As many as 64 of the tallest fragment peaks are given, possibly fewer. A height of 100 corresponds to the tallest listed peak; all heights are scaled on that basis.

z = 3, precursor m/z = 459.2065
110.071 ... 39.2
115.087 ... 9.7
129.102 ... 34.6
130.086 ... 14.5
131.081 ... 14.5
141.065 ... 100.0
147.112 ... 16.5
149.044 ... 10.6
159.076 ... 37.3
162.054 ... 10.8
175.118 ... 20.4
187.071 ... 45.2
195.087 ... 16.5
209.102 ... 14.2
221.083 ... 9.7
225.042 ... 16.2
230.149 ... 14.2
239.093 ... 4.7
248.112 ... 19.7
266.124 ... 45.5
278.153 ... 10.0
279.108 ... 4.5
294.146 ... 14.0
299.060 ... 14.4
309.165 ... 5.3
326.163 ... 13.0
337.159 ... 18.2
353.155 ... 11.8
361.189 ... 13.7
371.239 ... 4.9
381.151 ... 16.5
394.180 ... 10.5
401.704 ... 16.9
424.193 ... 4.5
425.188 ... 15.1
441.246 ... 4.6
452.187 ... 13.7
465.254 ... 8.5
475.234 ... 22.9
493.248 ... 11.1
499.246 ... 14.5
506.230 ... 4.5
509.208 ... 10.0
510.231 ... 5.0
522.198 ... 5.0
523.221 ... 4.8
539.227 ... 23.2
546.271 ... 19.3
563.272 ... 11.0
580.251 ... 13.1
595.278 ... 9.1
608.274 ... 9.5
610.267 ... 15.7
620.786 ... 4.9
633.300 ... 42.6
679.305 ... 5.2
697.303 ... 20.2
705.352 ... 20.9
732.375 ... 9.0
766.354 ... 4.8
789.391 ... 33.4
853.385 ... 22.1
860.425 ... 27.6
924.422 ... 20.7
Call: ADAGHAGVSANMM[+15.9949]K
ID confidence: about even, 60%
Close rivals: ADAGHAGVSANM[+15.9949]MK (less likely, 35%)
Too few site-determining ions to place the modification firmly.
Protein match: Spindlin-1 (SPIN1, Q9Y657)
Residues: 15-28
Species: Homo sapiens
Observed mass: 1374.598 Da
Fragment ions (top candidate): 266.12 int. AGH; 187.07 b2; 633.30 y6-CH4SO; 110.07 H immonium; 159.08 a2; 129.10 y1-H2O; 789.39 y8-CH4SO; 860.43 y9-CH4SO; 539.23 y4; 475.23 y4-CH4SO; 853.39 y8; 924.42 y9; 697.30 y6; 546.27 y5-CH4SO; 337.16 int. AGHA; 147.11 y1; 381.15 int. DAGH; 610.27 y5; 425.19 y3; 130.09 y1-NH3; 230.15 y2-CH4SO; 294.15 y2; 361.19 y3-CH4SO; 452.19 b5; 580.25 b7; 563.27 y12-CH4SO 2+; 595.28 y12 2+; 679.31 b8; 522.20 y4-NH3; 766.35 b9; 523.22 b6; 424.19 a5

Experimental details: Species: Homo sapiens. Digestion enzyme: trypsin. The method of fragmentation was HCD.